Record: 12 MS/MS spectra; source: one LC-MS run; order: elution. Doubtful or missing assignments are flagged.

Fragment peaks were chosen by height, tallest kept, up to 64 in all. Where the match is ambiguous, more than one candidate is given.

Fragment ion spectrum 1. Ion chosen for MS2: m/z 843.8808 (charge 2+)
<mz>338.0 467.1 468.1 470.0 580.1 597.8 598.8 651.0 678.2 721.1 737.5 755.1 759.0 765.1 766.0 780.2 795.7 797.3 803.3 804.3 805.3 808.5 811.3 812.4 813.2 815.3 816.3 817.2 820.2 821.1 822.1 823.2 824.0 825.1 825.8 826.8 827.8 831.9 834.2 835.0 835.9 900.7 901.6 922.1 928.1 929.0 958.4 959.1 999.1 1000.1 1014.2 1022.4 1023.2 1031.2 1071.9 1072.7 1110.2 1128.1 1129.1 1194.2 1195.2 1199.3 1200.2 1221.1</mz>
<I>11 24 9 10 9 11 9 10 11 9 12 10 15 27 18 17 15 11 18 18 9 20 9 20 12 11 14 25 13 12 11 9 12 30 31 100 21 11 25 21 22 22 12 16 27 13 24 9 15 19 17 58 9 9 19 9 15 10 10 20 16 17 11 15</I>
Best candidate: LC[+57.0215]DVAEAYSTDDTVK, fairly high
Elemental formula: C70H111N17O29S; Calculated monoisotopic mass: 1685.7454 Da; Precursor mass error: +1.0 ppm
Identified fragments:
678.2  y6
765.1  y7
928.1  y8
999.1  y9
1199.3  y11
759.0  b7
922.1  b8
1110.2  b10
470.0  b4-H2O
929.0  y8 iso1
1200.2  y11 iso1

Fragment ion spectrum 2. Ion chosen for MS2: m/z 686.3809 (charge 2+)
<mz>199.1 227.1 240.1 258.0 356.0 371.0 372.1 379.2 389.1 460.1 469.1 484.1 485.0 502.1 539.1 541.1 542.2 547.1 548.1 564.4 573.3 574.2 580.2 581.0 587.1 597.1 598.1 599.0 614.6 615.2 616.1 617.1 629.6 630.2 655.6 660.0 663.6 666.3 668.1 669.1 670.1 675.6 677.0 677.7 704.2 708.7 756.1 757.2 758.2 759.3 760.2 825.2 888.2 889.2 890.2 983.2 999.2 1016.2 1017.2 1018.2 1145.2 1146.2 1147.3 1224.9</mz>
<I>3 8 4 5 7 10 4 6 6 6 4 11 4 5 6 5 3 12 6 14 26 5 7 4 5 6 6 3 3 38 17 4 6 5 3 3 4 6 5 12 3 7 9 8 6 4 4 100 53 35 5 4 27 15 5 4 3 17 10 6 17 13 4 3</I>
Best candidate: ILEQMPISALEK, high
Elemental formula: C61H106N14O19S; Calculated monoisotopic mass: 1370.7479 Da; Precursor mass error: -0.5 ppm
Identified fragments:
389.1  y3
460.1  y4
547.1  y5
660.0  y6
757.2  y7
888.2  y8
1016.2  y9
1145.2  y10
573.3  y10++
629.6  y11++
227.1  b2
356.0  b3
484.1  b4
615.2  b5
825.2  b7
983.2  b9
258.0  y2-H2O
371.0  y3-H2O
999.2  y9-NH3
597.1  b5-H2O
598.1  b5-NH3
587.1  a5
677.0  parent-H2O++
485.0  b4 iso1
599.0  b5-NH3 iso1
616.1  b5 iso1
758.2  y7 iso1
889.2  y8 iso1
1017.2  y9 iso1
1146.2  y10 iso1

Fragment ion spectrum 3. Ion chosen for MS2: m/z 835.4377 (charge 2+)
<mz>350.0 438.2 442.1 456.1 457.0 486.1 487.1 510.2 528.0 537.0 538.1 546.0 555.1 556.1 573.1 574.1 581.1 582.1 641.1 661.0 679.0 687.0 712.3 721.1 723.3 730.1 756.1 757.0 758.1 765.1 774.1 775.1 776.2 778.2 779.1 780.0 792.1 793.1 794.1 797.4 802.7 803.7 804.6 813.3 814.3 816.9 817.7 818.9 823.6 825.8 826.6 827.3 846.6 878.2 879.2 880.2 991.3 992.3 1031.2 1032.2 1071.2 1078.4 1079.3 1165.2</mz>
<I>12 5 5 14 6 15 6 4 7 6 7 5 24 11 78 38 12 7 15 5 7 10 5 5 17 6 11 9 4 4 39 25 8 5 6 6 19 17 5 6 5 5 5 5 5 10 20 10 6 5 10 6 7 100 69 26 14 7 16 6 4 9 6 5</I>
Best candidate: FVEESSIPTVTVFSK, fairly high
Elemental formula: C77H120N16O25; Calculated monoisotopic mass: 1668.8611 Da; Precursor mass error: -0.1 ppm
Identified fragments:
581.1  y5
878.2  y8
991.3  y9
1078.4  y10
712.3  y13++
679.0  b6
792.1  b7
661.0  b6-H2O
774.1  b7-H2O
826.6  parent-H2O++
775.1  b7-H2O iso1
879.2  y8 iso1
992.3  y9 iso1
1079.3  y10 iso1

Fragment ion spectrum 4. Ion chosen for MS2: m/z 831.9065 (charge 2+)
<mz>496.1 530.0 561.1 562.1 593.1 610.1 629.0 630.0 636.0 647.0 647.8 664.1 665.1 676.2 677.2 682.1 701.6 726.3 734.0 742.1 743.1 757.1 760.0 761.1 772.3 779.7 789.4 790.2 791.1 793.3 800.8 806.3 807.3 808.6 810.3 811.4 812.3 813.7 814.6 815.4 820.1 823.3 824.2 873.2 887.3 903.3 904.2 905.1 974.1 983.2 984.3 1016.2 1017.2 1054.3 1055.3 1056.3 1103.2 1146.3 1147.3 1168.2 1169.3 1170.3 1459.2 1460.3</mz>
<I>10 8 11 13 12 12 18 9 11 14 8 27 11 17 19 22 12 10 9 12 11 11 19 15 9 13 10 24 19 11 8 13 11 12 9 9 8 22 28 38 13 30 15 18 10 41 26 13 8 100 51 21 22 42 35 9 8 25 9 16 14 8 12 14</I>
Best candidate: EC[+57.0215]EEVILNDPFLGK, fairly high
Elemental formula: C73H115N17O25S; Calculated monoisotopic mass: 1661.7971 Da; Precursor mass error: +0.8 ppm
Identified fragments:
561.1  y5
676.2  y6
790.2  y7
903.3  y8
1016.2  y9
647.0  b5
760.0  b6
873.2  b7
530.0  b4-H2O
629.0  b5-H2O
742.1  b6-H2O
630.0  b5-H2O iso1
904.2  y8 iso1

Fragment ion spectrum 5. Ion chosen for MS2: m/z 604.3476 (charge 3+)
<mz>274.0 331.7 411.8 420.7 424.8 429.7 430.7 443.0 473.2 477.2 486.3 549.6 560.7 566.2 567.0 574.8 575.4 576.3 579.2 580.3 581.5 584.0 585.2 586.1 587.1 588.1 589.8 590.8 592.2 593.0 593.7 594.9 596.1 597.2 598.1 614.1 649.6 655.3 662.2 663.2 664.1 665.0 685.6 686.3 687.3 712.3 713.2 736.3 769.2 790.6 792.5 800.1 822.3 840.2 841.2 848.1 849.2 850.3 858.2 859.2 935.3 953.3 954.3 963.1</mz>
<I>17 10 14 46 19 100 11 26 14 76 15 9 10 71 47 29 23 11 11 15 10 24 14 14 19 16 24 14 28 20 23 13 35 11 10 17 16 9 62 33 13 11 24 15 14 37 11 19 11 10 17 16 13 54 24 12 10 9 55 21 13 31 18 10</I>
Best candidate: VIGTLLGSVLPDGTVDVR, fairly high
Elemental formula: C80H139N21O26; Calculated monoisotopic mass: 1810.0200 Da; Precursor mass error: +0.5 ppm
Identified fragments:
274.0  y2
858.2  y8
429.7  y8++
486.3  y9++
840.2  b9
420.7  b9++
953.3  b10
477.2  b10++
662.2  b14++
769.2  b16++
579.2  y11++ or b6-H2O
841.2  b9 iso1
859.2  y8 iso1
954.3  b10 iso1

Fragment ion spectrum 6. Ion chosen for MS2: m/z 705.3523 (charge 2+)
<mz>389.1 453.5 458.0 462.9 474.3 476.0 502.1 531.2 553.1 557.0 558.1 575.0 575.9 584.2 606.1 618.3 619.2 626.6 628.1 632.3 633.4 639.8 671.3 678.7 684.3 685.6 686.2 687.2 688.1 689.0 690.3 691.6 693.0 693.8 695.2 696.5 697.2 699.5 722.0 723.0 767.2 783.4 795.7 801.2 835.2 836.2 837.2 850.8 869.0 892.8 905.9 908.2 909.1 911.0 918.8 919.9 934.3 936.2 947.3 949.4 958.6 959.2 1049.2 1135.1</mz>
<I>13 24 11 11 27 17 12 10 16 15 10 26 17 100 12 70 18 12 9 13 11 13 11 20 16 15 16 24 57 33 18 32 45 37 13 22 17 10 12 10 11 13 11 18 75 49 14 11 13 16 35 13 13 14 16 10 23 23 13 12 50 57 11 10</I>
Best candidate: SSWDVFGEILEK, high
Elemental formula: C65H96N14O21; Calculated monoisotopic mass: 1408.6874 Da; Precursor mass error: +1.8 ppm
Identified fragments:
389.1  y3
502.1  y4
688.1  y6
835.2  y7
934.3  y8
1049.2  y9
618.3  y10++
476.0  b4
575.0  b5
908.2  b8
458.0  b4-H2O
557.0  b5-H2O
696.5  parent-H2O++
689.0  y6 iso1
836.2  y7 iso1

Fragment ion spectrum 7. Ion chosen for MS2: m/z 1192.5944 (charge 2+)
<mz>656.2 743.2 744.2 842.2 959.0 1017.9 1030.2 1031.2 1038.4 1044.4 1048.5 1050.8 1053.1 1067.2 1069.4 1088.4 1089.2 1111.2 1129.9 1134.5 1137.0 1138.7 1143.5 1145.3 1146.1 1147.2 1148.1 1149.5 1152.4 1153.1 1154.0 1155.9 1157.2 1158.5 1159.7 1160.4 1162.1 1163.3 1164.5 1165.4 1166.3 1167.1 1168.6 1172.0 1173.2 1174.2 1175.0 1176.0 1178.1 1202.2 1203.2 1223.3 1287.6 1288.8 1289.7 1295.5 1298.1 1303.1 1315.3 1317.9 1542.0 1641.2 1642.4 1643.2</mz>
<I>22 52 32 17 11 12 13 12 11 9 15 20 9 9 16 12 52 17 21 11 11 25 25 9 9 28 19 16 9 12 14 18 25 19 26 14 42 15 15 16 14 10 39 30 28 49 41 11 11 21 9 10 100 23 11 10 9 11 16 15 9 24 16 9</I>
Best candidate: SAIEQYTEFIDGGMVSPTVLAR, fairly high
Elemental formula: C105H166N26O35S; Calculated monoisotopic mass: 2383.1730 Da; Precursor mass error: +0.5 ppm
Identified fragments:
656.2  y6
743.2  y7
842.2  y8
1030.2  y10
1202.2  y12
1315.3  y13
1165.4  b10-NH3
1069.4  b9 or y11-H2O
744.2  y7 iso1
1166.3  b10-NH3 iso1
1203.2  y12 iso1

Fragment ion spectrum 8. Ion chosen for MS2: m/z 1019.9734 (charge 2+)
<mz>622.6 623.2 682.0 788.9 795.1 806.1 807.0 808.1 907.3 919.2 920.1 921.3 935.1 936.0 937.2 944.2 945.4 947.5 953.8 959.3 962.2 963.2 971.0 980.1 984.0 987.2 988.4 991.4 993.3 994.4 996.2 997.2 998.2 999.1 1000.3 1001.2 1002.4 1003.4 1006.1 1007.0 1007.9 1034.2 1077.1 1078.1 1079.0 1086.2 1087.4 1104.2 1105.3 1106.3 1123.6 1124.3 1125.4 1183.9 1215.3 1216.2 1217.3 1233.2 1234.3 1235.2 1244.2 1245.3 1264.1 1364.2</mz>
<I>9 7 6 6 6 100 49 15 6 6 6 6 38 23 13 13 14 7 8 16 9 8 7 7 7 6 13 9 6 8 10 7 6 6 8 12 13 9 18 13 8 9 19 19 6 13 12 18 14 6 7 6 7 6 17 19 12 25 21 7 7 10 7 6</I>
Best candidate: DVVTFLTWAAEPEM[+15.9949]EER, fairly high
Elemental formula: C90H135N21O31S; Calculated monoisotopic mass: 2037.9354 Da; Precursor mass error: -1.5 ppm
Identified fragments:
806.1  y6
935.1  y7
1006.1  y8
1077.1  y9
1364.2  y11
962.2  b8
1104.2  b10
1233.2  b11
788.9  y6-NH3
1245.3  y10-H2O
944.2  b8-H2O
1086.2  b10-H2O
1215.3  b11-H2O
807.0  y6 iso1
936.0  y7 iso1
1007.0  y8 iso1
1105.3  b10 iso1
1234.3  b11 iso1

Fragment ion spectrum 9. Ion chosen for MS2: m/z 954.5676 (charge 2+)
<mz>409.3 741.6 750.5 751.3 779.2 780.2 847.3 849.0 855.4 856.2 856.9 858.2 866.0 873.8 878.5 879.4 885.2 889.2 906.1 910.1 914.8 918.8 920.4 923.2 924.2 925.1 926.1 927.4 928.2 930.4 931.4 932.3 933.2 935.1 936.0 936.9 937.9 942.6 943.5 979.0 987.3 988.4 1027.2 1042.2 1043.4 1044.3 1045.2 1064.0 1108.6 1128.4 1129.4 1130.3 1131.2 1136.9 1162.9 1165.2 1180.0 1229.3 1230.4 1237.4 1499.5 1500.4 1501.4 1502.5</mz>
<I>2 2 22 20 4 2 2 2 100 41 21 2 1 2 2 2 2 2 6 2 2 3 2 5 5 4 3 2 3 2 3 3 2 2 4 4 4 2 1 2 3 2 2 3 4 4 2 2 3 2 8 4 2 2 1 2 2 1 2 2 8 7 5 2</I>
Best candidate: VVPLPSSVSPIIAASVMLK, low
Identified fragments:
1042.2  y10
1129.4  y11
1499.5  y15
750.5  y15++
855.4  y17++
779.2  b8
928.2  y9-NH3
780.2  b8 iso1
1130.3  y11 iso1
1500.4  y15 iso1

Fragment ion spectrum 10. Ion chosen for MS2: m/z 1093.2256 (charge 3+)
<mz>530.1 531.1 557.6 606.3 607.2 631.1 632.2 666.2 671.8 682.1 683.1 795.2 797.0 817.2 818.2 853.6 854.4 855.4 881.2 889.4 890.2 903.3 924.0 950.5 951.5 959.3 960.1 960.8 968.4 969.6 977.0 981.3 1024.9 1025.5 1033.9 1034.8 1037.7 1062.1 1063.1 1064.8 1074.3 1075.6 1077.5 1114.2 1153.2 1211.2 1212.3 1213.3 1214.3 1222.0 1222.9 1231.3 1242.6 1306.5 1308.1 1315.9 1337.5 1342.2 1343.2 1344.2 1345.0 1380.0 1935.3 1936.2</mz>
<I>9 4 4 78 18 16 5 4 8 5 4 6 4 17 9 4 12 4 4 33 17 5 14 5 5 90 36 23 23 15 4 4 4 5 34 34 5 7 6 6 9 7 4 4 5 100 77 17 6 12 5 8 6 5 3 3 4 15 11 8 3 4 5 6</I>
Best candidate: LINEPVEGEGNLLSQLASAMPPTVSVTPEER, fairly high
Elemental formula: C141H233N37O50S; Calculated monoisotopic mass: 3276.6548 Da; Precursor mass error: +0.1 ppm
Identified fragments:
530.1  y4
631.1  y5
817.2  y7
557.6  y10++
606.3  y11++
671.8  y12++
950.5  y18++
1306.5  y25++
666.2  b6
795.2  b7
981.3  b9
854.4  b16++
889.4  b17++
968.4  b19++
1033.9  b20++
1231.3  b24++
924.0  b18-H2O++
959.3  b19-H2O++
1024.9  b20-H2O++
1222.0  b24-H2O++
531.1  y4 iso1
632.2  y5 iso1
818.2  y7 iso1

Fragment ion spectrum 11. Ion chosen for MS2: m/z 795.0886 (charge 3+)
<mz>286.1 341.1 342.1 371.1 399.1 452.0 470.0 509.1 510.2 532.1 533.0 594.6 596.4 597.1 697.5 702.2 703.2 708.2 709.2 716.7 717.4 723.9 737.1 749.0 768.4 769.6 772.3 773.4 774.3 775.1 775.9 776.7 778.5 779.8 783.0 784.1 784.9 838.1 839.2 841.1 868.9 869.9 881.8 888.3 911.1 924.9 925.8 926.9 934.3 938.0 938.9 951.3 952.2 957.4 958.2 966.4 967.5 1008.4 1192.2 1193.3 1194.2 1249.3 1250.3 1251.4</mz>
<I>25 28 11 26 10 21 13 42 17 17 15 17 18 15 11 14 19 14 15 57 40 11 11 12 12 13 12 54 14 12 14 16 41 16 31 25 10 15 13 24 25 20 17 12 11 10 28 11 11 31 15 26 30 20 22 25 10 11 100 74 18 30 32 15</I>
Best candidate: EINLPTGLLPLQDIEEVGYNR, fairly high
Elemental formula: C106H171N27O35; Calculated monoisotopic mass: 2382.2431 Da; Precursor mass error: +0.4 ppm
Identified fragments:
452.0  y3
509.1  y4
737.1  y6
716.7  y12++
773.4  y13++
470.0  b4
838.1  b8
951.3  b9
888.3  b16++
938.0  b17++
966.4  b18++
934.3  b9-NH3
957.4  y17++ or b18-H2O++
510.2  y4 iso1

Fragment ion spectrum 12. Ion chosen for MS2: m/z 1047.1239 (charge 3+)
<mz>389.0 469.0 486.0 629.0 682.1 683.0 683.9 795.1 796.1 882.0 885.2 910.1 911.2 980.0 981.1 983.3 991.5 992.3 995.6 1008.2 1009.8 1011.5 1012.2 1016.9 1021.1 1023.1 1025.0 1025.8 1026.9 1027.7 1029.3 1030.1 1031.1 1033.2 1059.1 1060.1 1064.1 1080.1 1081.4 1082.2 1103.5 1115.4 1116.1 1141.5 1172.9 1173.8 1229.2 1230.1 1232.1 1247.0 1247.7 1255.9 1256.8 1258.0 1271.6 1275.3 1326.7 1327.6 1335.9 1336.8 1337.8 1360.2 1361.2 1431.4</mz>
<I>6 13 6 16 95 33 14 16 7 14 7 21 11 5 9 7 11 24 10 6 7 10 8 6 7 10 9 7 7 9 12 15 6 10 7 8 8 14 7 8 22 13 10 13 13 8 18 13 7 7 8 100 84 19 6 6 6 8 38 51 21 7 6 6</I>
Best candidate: [-17.0265]-QEVEC[+57.0215]PDDQYILDAAEEAGIDLPYSC[+57.0215]R, fairly high
Elemental formula: C133H199N33O51S2; Calculated monoisotopic mass: 3138.3434 Da; Precursor mass error: +2.1 ppm
Identified fragments:
682.1  y5
795.1  y6
910.1  y7
1255.9  y22++
1335.9  y23++
469.0  b4
629.0  b5
1030.1  b18++
1115.4  b20++
1172.9  b21++
1247.0  y22-H2O++
1021.1  b18-H2O++
1229.2  b10-H2O or b22++
683.0  y5 iso1
796.1  y6 iso1
911.2  y7 iso1

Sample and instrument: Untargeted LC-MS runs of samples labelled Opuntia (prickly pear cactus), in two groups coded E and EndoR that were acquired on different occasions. The proteins were cleaved with trypsin. These are CID spectra. Fragments were measured at unit resolution, so match them within 0.5 m/z.